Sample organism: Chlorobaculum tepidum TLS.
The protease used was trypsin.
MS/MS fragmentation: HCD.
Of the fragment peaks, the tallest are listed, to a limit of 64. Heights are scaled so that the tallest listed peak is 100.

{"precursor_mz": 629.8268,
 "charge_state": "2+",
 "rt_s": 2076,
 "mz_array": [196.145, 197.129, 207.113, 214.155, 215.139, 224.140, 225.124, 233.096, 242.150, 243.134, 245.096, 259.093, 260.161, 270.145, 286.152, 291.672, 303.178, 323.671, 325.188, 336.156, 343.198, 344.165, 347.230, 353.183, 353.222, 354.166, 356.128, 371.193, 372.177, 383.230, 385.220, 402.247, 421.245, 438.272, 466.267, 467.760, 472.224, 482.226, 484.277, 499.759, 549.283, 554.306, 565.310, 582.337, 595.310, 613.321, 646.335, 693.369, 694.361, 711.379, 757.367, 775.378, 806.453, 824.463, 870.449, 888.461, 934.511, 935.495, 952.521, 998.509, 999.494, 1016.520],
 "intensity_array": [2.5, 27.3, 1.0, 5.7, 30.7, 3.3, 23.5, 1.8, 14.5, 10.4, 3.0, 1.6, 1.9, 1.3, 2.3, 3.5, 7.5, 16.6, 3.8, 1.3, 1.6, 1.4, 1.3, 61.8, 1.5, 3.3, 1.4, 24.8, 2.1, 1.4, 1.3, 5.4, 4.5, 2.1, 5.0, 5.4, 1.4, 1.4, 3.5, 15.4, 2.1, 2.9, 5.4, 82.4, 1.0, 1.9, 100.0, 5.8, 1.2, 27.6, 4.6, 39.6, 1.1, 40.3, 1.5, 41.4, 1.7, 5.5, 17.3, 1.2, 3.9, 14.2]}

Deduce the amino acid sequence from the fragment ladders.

The 2+ precursor ion, m/z 629.8268, has neutral mass 1257.639 Da.

y ions: C-terminus first, starting mass water plus a proton (19.018):
y2 303.178: +284.160 = perhaps Q + R (order unknown)
y3 402.247: +99.069 = V
y4 549.283: +147.036 = M(+15.99)
y5 646.335: +97.052 = P
y6 775.378: +129.043 = E
y7 888.461: +113.083 = L/I
y8 1016.520: +128.059 = Q
From: last y ion; to: whole peptide (MH+); difference: 242.13 = perhaps E + L/I, or K + N (order unknown)

Reading from the N-terminal end, the b series starts at a proton (1.007):
b2 243.134: +242.127 = perhaps E + L/I, or K + N (order unknown)
b3 371.193: +128.059 = Q
b4 484.277: +113.084 = L/I
b5 613.321: +129.044 = E

So far the sequence reads <242.127>QLEPM(ox)V<284.160>, with masses in place of the unread parts. Leu and Ile weigh the same, so both are written L.

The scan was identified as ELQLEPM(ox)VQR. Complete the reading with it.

242.127 Da is EL, whose residues add up to 242.127.
284.160 Da is QR, whose residues add up to 284.160.
Peptide mass: 1257.639 Da (calculated).

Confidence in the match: firm, 99%
Peak assignments: 303.178 y2; 402.247 y3; 549.283 y4; 646.335 y5; 323.671 y5 2+; 775.378 y6; 888.461 y7; 1016.520 y8; 565.310 y9 2+; 243.134 b2; 371.193 b3; 484.277 b4; 613.321 b5; 286.152 y2-NH3; 385.220 y3-NH3; 582.337 y5-CH4SO; 291.672 y5-CH4SO 2+; 711.379 y6-CH4SO; 757.367 y6-H2O; 824.463 y7-CH4SO; 870.449 y7-H2O; 952.521 y8-CH4SO; 998.509 y8-H2O; 999.494 y8-NH3; 499.759 y8-H2O 2+; 225.124 b2-H2O; 353.183 b3-H2O; 354.166 b3-NH3; 466.267 b4-H2O; 595.310 b5-H2O; 215.139 a2; 343.198 a3; 214.155 internal LQ-CO; 242.150 internal LQ; 245.096 internal PM(ox); 344.165 internal PM(ox)V; 472.224 internal PM(ox)VQ